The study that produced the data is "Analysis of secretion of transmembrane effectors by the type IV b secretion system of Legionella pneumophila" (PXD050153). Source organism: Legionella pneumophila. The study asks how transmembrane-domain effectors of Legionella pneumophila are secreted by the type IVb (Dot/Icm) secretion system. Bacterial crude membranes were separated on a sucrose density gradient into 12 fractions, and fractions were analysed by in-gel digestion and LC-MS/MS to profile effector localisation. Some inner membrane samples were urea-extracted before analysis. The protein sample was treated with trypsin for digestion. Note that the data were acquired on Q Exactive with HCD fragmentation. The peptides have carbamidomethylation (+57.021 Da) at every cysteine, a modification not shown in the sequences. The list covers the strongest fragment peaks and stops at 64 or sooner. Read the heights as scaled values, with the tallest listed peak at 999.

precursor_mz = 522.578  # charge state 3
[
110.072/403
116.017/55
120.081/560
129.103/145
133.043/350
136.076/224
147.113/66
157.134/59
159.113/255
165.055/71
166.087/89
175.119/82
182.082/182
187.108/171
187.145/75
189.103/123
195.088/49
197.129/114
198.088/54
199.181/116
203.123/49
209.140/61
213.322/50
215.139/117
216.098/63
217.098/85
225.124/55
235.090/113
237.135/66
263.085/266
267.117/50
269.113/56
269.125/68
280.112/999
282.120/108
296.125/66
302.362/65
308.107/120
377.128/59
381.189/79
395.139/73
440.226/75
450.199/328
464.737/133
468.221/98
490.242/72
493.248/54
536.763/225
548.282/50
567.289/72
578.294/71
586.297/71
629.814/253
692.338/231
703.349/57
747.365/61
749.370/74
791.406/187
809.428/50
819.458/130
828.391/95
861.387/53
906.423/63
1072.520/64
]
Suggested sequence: CFSVSGHVNKPGNY
Match probability: 0.99
Runners-up: -
PTMs: only the fixed ones
Backbone bonds with an ion: 12 of 13
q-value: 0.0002
Neutral mass: 1564.712 Da
Termini: one end was not made by the enzyme
Residues whose order the peaks leave open: P11-G12
Identified fragments:
* 280.112 = a2
* 120.081 = imm(F)
* 110.072 = imm(H)
* 133.043 = a1
* 450.199 = y4
* 159.113 = int SV-CO
* 629.814 = y12(2+)
* 692.338 = y6
* 536.763 = y10(2+)
* 136.076 = imm(Y)
* 791.406 = y7
* 182.082 = y1
* 187.108 = int SV
* 464.737 = y8(2+)
* 308.107 = b2
* 282.120 = int SGH
* 381.189 = int VSGH
* 395.139 = b3
* 578.294 = y5
* 586.297 = y11(2+)
* 269.125 = int PGN
* 296.125 = y2
* 237.135 = int HV
* 1072.520 = y10
* 209.140 = int HV-CO
* 377.128 = b3-H2O
* 703.349 = y13(2+)
* 493.248 = y9(2+)
* 195.088 = int GH